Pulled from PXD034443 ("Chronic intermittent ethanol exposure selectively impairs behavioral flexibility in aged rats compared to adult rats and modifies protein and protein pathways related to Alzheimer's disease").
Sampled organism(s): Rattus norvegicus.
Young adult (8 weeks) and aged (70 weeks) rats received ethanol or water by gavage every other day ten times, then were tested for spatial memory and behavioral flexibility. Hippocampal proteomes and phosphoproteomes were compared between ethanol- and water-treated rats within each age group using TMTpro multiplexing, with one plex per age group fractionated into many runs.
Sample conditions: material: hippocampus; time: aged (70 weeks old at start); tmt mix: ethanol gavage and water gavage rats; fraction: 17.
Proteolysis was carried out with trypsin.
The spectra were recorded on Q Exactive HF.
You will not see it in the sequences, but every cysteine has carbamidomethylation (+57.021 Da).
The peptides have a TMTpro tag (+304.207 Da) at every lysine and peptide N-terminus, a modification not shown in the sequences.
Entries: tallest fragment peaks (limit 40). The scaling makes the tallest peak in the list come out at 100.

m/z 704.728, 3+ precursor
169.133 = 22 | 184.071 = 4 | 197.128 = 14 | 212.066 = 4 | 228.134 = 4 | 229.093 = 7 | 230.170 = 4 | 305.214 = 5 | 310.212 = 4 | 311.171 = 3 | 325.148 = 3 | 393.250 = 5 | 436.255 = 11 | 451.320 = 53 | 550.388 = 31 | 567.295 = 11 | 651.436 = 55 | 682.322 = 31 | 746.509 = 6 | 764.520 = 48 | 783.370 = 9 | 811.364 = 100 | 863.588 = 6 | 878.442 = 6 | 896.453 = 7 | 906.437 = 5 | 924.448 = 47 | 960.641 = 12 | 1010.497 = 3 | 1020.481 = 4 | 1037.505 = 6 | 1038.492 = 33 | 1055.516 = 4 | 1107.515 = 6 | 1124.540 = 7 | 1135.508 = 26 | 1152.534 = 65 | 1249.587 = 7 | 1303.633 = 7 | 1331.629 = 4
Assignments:
451.32	y1 +K
550.39	y2 +V
651.44	y3 +T
764.52	y4 +L
863.59	y5 +V
960.64	y6 +P
436.26	b1 +M
567.30	b2 +M
682.32	b3 +D
811.36	b4 +E
924.45	b5 +I
1038.49	b6 +N
1152.53	b7 +N
1249.59	b8 +P
746.51	y4-H2O
906.44	b5-H2O
1020.48	b6-H2O
1135.51	b7-NH3
1331.63	b9-NH3
783.37	a4
896.45	a5
1010.50	a6
1124.54	a7
169.13	PV-CO internal
197.13	PV internal
228.13	IN internal
229.09	NN internal
310.21	PVL internal
311.17	NPV internal
305.21	cleaved tag
Call: MMDEINNPVLTVK [0.99]
PTMs: only the fixed ones
Matched intensity: 93%
Cleavages seen: 12 of 12
Neutral mass: 2111.162 Da
Specificity: one end was not made by the enzyme